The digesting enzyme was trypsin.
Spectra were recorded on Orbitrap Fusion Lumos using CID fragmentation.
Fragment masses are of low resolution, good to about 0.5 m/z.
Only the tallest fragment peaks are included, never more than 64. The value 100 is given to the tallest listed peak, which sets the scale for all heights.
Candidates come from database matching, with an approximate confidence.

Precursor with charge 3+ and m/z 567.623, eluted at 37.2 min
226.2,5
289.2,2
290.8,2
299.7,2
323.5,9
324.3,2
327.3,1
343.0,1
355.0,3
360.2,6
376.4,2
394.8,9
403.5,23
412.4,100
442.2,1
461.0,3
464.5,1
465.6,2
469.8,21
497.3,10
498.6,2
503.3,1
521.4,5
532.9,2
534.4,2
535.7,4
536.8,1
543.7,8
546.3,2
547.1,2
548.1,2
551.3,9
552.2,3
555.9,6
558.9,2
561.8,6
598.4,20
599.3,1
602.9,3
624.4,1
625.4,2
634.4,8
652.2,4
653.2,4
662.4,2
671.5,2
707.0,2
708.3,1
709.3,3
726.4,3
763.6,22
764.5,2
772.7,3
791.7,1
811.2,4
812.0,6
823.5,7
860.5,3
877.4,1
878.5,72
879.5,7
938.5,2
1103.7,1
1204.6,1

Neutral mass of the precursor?
M = (m/z − 1.00728) × 3 = 1699.847 Da.

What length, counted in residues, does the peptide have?
Its length is 13 residues.

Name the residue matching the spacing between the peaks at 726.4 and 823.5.
Subtraction gives 97.1, which matches the residue mass of proline (P) (97.1).

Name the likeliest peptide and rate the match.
{"[TMT6plex]-GFSLEDPQTHANR": "99%"}

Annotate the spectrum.
y3 = 360.2, y4 = 497.3, y5 = 598.4, y6 = 726.4, y7 = 823.5, y7^2 = 412.4, y8 = 938.5, y8^2 = 469.8, b3 = 521.4, b5 = 763.6, b6 = 878.5, b8 = 1103.7, b9^2 = 602.9, b10^2 = 671.5, b11^2 = 707.0, y7-H2O^2 = 403.5, b6-H2O = 860.5, b10-H2O^2 = 662.4, y5 iso1 = 599.3, b5 iso1 = 764.5, b6 iso1 = 879.5